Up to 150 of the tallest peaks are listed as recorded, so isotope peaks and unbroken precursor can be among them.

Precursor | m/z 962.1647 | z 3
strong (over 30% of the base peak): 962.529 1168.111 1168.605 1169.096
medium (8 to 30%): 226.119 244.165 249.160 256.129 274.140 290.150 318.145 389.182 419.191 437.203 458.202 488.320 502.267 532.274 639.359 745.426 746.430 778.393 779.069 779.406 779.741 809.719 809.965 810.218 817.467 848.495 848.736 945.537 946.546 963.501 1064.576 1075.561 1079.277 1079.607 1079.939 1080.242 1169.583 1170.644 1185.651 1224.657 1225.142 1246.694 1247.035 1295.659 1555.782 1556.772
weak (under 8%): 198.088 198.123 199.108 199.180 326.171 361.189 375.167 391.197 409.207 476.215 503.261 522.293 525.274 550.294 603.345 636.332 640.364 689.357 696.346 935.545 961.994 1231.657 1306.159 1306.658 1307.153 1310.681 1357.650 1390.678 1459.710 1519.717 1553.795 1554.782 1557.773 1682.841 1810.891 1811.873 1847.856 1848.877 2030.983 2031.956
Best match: TATYLPEVAKEQGWDHIQTIDSLLR
Chance of being right: 90%
Theoretical neutral mass: 2883.4767 Da; Precursor mass error: -1.5 ppm; Intensity explained: 35%; Backbone bonds with an ion: 10 of 24; From protein: Nuclear protein AMMECR1 (Ammecr1, Q9JHT5); Location: 263-287; Neutral mass: 2883.472 Da; Order not shown by the fragments: T1-T3, P6-K10, E11-Q12, G13-W14, D15-I17, T19-I20, S22-R25
Annotation: 256.129 b3-H2O, 274.140 b3, 326.171 internal PEV, 409.207 a4, 419.191 b4-H2O, 437.203 b4, 488.320 y4, 522.293 a5, 532.274 b5-H2O, 550.294 b5, 603.345 y5, 817.467 y7, 945.537 y8, 946.546 y8 isotope, 1168.111 y20(2+), 1168.605 y20(2+) isotope, 1169.096 y20(2+) 2nd isotope, 1224.657 y21(2+), 1306.159 y22(2+), 1306.658 y22(2+) isotope, 1307.153 y22(2+) 2nd isotope, 1310.681 y11, 1553.795 y13, 1810.891 y15

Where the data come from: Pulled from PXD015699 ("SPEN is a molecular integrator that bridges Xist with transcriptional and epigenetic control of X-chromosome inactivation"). organism=Mus musculus. Sample conditions: material: nuclear extract; extract: GFP-trap immunoprecipitate. Digestion was done with trypsin. Acquisition: HCD on Q Exactive HF-X.